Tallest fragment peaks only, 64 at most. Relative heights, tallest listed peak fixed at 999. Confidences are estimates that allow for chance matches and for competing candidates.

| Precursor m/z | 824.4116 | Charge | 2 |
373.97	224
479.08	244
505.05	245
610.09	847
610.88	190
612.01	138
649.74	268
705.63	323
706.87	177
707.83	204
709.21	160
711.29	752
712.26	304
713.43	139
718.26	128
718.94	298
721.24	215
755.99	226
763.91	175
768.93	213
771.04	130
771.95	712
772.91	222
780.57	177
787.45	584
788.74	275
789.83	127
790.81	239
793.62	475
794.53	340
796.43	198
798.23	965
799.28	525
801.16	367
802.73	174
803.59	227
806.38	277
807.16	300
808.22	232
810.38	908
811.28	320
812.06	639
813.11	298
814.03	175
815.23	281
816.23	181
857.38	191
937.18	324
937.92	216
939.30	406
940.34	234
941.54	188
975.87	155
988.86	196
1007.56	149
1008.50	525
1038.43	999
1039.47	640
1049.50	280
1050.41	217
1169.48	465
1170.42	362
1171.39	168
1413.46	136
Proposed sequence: [Carbamidomethyl]-ILLSNILDVMDEES (confidence 0.35)
Measured neutral mass: 1646.809 Da
Peak annotations: {"y4+": 479.08, "y5+": 610.09, "y6+": 709.21, "b6+": 711.29, "b6+ isotope": 712.26, "b7-H2O+": 806.38, "precursor-H2O++": 815.23, "y8+": 937.18, "b8+": 939.30, "b8+ isotope": 940.34, "b9+": 1038.43, "b9+ isotope": 1039.47, "b10+": 1169.48, "b10+ isotope": 1170.42, "b12+": 1413.46}

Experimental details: Protein cleavage by trypsin. Fragmentation | CID. The fragment scans are low resolution (about ±0.5 m/z).